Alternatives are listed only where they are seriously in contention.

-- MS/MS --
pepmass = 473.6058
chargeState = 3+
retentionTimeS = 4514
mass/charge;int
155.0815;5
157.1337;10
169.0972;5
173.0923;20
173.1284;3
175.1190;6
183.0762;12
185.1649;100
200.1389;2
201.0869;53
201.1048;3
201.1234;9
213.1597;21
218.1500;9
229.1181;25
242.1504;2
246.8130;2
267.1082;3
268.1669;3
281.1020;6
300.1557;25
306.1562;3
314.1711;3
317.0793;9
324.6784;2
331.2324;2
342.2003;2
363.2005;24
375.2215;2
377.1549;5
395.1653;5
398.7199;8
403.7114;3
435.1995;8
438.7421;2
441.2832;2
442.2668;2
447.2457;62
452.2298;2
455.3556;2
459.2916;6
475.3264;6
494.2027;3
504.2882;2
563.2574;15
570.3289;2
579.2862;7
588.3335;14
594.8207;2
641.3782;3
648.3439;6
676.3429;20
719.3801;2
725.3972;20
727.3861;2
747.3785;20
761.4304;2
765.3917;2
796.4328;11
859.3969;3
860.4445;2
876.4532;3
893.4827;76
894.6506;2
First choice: LVEAIPAHEQLAK
Assignment confidence: toss-up
Close rivals: LVEALPAHEQLAK (toss-up)
Annotated peaks, assuming the first: 185.1649 a2, 893.4827 y8, 447.2457 y8(2+), 201.0869 EA internal, 229.1181 VE internal, 300.1557 VEA internal, 363.2005 y6(2+), 213.1597 b2, 173.0923 EA-CO internal, 725.3972 y6, 676.3429 PAHEQL internal, 563.2574 PAHEQ internal, 588.3335 y5, 183.0762 EA-H2O internal, 796.4328 y7, 218.1500 y2, 201.1234 y2-NH3, 435.1995 PAHE internal, 398.7199 y7(2+), 459.2916 y4, 169.0972 PA internal, 377.1549 HEQ-H2O internal, 395.1653 HEQ internal, 876.4532 y8-NH3, 314.1711 EAI internal, 306.1562 PAH internal, 267.1082 HE internal, 342.2003 b3, 442.2668 y4-NH3, 594.8207 y11-H2O(2+), 570.3289 y5-H2O, 242.1504 QL internal, 441.2832 y4-H2O, 200.1389 y2-H2O, 331.2324 y3

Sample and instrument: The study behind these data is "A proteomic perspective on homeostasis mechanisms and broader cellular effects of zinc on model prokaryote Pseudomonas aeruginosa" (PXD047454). Organism: Pseudomonas aeruginosa PAO1. Proteins were cut into peptides with trypsin. Instrument used: Q Exactive.